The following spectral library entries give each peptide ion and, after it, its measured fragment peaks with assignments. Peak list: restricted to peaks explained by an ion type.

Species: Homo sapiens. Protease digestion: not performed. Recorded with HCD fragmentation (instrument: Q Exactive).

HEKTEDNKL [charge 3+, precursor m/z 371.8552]
84.045[11] (Imm-E-H2O)
84.081[36] (Imm-K-NH3)
86.097[100] (Imm-L/I)
102.055[11] (Imm-E)
110.072[45] (Imm-H)
132.102[28] (y1)
189.101[2] (b3-H2O(2+))
239.114[5] (a2)
239.623[2] (b4-H2O(2+))
248.629[4] (b4(2+))
249.099[2] (b2-H2O)
260.196[4] (y2)
267.109[18] (b2)
304.144[7] (b5-H2O(2+))
313.148[4] (b5(2+))
357.209[3] (y3-NH3)
360.177[8] (y6(2+))
365.852[13] (parent-H2O(3+))
366.182[37] (parent-NH3(3+))
374.238[4] (y3)
395.203[6] (b3)
419.173[6] (b7-NH3(2+))
427.685[5] (b7(2+))
472.239[2] (y4-NH3)
474.217[5] (int KTED)
483.223[9] (b8-NH3(2+))
489.265[8] (y4)
491.733[13] (b8(2+))
618.302[2] (y5)
740.314[9] (b6)
837.339[6] (b7-NH3)
854.365[3] (b7)
Reliability: secure